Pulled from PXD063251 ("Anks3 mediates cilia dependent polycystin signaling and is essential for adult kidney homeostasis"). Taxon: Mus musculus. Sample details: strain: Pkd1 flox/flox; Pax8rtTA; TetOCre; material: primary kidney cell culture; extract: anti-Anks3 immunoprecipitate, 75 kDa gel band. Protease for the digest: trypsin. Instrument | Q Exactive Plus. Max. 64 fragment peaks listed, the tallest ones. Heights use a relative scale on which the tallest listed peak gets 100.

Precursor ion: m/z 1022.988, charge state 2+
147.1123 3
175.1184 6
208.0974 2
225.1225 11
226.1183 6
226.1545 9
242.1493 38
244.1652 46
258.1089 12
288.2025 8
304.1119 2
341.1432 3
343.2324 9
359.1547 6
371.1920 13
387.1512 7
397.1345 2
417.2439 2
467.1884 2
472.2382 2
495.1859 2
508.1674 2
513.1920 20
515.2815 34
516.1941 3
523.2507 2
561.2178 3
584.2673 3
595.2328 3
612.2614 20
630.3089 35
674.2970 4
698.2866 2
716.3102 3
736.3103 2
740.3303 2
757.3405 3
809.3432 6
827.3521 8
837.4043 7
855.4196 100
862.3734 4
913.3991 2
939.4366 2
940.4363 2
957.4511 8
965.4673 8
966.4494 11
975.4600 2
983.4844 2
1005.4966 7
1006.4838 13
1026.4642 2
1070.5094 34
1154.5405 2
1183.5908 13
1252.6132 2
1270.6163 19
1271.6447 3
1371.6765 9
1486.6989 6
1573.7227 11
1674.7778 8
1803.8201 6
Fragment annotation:
855.42,y8
244.17,y2
242.15,b2
630.31,y6
515.28,y5
1070.51,y10
612.26,PQN[+0.9840]GDV internal
513.19,PQN[+0.9840]GD internal
1270.62,y12
371.19,b3
1183.59,y11
258.11,QE internal
966.45,y18++
225.12,b2-NH3
1573.72,y15
343.23,y3
1371.68,y13
226.15,y2-H2O
965.47,y9-H2O
957.45,b9-H2O
1674.78,y16
837.40,y8-H2O
387.15,N[+0.9840]GDV internal
1486.70,y14
226.12,QP internal
1803.82,y17
359.15,QET internal
674.30,b6
862.37,b8
341.14,PQN[+0.9840] internal
147.11,y1
757.34,b7-H2O
983.48,y9
975.46,b9
472.24,b4
1252.61,y12-H2O
304.11,TSD internal
Interpretation: LQETSDTSLSQPQN[+0.9840]GDVPK (confidence 99%)
Molecular formula: C84H137N23O36
Monoisotopic mass: 2043.9597 Da
Protein: ATP-dependent RNA helicase DDX18 (Ddx18, Q8K363)
Location: 27-45
Organism: Mus musculus
Observed mass: 2043.961 Da
Stretches of unproven order: P12-Q13, G15-D16